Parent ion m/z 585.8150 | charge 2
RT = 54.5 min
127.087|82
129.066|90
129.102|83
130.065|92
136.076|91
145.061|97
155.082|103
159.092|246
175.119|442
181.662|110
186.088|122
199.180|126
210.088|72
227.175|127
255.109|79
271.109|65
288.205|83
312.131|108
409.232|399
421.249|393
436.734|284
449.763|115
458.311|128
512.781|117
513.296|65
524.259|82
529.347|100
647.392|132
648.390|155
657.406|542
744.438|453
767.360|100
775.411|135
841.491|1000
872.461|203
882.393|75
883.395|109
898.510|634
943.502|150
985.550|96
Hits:
#1 AGGSGPSAGAGLLR	very strong
PTMs: none
Elemental formula: C48H83N17O17
Mass error: +0.1 ppm
Share of listed intensity explained: 66%
Bonds covered: 10 of 13
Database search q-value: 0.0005
Organism: Mycobacterium tuberculosis
Order not fixed by the main ion series: A1-G2, A8-G9, G11-L12
Annotation:
m/z 175.119: y1
m/z 288.205: y2
m/z 458.311: y4
m/z 529.347: y5
m/z 657.406: y7
m/z 744.438: y8
m/z 841.491: y9
m/z 421.249: y9++
m/z 898.510: y10
m/z 449.763: y10++
m/z 985.550: y11
m/z 129.066: b2
m/z 186.088: b3
m/z 512.781: y12-H2O++
m/z 255.109: b4-H2O
m/z 312.131: b5-H2O
m/z 127.087: GP-CO internal
m/z 145.061: GS internal
m/z 155.082: GP internal
m/z 199.180: LL-CO internal
m/z 227.175: LL internal

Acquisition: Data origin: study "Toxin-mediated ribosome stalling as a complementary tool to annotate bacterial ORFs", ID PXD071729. The sample under study is from Mycobacterium tuberculosis H37Rv. The sample was digested using trypsin. Instrument | Orbitrap Eclipse.